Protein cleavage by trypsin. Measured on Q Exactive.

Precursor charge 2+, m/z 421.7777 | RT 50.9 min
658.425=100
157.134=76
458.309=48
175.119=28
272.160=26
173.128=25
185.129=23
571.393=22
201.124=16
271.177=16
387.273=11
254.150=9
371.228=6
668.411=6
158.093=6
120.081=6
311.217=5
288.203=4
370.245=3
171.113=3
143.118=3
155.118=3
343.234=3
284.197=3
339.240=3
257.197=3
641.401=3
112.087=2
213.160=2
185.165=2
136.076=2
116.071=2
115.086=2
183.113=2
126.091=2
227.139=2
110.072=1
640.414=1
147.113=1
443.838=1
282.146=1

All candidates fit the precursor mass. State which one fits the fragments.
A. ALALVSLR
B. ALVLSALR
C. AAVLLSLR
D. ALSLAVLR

The peptide is ALSLAVLR (D).

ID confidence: 99%
Peaks accounted for:
immonium R-NH3 112.087
AV-CO internal 143.118
a2 157.134
y1-NH3 158.093
AV internal 171.113
LS-CO internal 173.128
y1 175.119
LS-H2O internal 183.113
b2 185.129
VL-CO internal 185.165
LS internal 201.124
VL internal 213.160
b3-H2O 254.150
y2-NH3 271.177
b3 272.160
LAV internal 284.197
y2 288.203
y3-NH3 370.245
SLAV internal 371.228
y3 387.273
y4 458.309
y5 571.393
y6-H2O 640.414
y6-NH3 641.401
y6 658.425